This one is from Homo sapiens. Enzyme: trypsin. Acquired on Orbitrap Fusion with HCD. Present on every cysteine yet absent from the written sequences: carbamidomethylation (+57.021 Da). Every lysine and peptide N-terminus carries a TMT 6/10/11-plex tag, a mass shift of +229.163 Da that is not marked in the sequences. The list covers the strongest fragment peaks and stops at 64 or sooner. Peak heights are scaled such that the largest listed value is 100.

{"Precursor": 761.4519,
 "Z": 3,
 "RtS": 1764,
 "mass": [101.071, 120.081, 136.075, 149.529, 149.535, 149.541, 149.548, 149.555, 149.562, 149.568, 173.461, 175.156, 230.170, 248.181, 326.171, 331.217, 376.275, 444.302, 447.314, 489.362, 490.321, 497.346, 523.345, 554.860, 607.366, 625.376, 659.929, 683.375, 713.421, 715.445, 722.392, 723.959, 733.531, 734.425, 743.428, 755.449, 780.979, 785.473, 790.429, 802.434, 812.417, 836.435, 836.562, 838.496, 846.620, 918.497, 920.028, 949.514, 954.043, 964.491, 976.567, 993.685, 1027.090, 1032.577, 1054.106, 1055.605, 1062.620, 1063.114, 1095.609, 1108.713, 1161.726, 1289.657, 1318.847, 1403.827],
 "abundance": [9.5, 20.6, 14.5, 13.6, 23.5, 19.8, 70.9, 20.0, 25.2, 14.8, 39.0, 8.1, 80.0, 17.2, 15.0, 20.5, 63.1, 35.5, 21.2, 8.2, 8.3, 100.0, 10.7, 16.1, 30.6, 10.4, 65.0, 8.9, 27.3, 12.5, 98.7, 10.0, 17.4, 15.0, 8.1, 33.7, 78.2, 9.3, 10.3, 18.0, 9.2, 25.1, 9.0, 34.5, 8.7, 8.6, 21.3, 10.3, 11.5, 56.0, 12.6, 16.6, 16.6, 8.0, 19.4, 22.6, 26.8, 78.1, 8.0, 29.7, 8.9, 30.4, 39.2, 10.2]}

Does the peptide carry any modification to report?
Yes. Reportable: deamidation on N4.

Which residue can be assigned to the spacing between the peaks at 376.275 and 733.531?
Peak-to-peak difference 357.256; matches lysine (K) with a TMT 6/10/11-plex tag, residue mass 357.258.

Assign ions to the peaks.
376.275: y1 +K
733.531: y2 +K
846.620: y3 +L
993.685: y4 +F
497.346: y4^2
1108.713: y5 +D
554.860: y5^2
1318.847: y7 +PI
659.929: y7^2
723.959: y8^2 +Q
780.979: y9^2 +N
838.496: y10^2 +N[Deamidated]
920.028: y11^2 +Y
976.567: y12^2 +L
331.217: b1 +T
444.302: b2 +L
607.366: b3 +Y
722.392: b4 +N[Deamidated]
836.435: b5 +N
964.491: b6 +Q
1289.657: b9 +PID
954.043: b12^2 +FLK
715.445: y8-NH3^2
755.449: p-H2O^3
326.171: internal PID
101.071: immonium Q
120.081: immonium F
136.075: immonium Y
230.170: intact tag

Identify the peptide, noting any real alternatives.
TLYN[Deamidated]NQPIDFLKK [99%]

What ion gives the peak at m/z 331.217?
The ion observed at m/z 331.217 is b1. It represents the first residue (T), charge 1+.

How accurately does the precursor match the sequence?
A theoretical m/z of 761.4503 puts the error at +2.1 ppm.